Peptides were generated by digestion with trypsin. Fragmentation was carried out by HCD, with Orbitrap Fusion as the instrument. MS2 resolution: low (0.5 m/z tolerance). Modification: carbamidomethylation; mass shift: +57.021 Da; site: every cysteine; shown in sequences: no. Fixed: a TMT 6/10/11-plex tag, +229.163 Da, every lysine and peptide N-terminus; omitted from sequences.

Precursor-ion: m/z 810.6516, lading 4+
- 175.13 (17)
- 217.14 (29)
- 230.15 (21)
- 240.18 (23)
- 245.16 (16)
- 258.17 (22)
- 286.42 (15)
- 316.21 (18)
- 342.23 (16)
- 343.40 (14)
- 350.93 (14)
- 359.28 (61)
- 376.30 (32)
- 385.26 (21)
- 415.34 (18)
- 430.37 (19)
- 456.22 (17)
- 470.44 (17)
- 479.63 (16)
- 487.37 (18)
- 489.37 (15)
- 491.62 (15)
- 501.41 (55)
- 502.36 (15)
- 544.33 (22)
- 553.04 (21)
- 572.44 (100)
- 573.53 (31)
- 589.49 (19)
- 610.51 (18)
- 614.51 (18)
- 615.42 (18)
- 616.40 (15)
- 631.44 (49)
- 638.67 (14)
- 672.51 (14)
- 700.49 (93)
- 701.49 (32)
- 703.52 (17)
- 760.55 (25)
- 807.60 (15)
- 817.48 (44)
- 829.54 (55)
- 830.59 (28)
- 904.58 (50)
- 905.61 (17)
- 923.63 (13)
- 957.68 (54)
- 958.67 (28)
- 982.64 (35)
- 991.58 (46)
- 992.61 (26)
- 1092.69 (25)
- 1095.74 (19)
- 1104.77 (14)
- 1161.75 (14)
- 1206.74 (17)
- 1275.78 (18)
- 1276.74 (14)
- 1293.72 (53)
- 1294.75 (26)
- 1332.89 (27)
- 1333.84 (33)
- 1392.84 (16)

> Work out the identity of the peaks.
175.13: y1 +R, 359.28: y3 +PS, 487.37: y4 +Q, 631.44: y6 +GS, 760.55: y7 +E, 817.48: y8 +G, 904.58: y9 +S, 991.58: y10 +S, 1092.69: y11 +T, 1206.74: y12 +N, 1293.72: y13 +S, 1392.84: y14 +V, 430.37: b2 +LS, 501.41: b3 +A, 572.44: b4 +A, 700.49: b5 +Q, 829.54: b6 +E, 957.68: b7 +Q, 1104.77: b8 +F, 553.04: b8 2+, 1161.75: b9 +G, 1332.89: b11 +GN, 1333.84: b25 2+, 672.51: a5, 502.36: b3 isotope, 573.53: b4 isotope, 701.49: b5 isotope, 830.59: b6 isotope, 905.61: y9 isotope, 958.67: b7 isotope, 992.61: y10 isotope, 1294.75: y13 isotope

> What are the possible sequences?
1. LSAAQEQFGGNPFASLVSNTSSGEGSQPSR | 0.99

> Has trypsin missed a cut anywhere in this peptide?
Zero missed sites.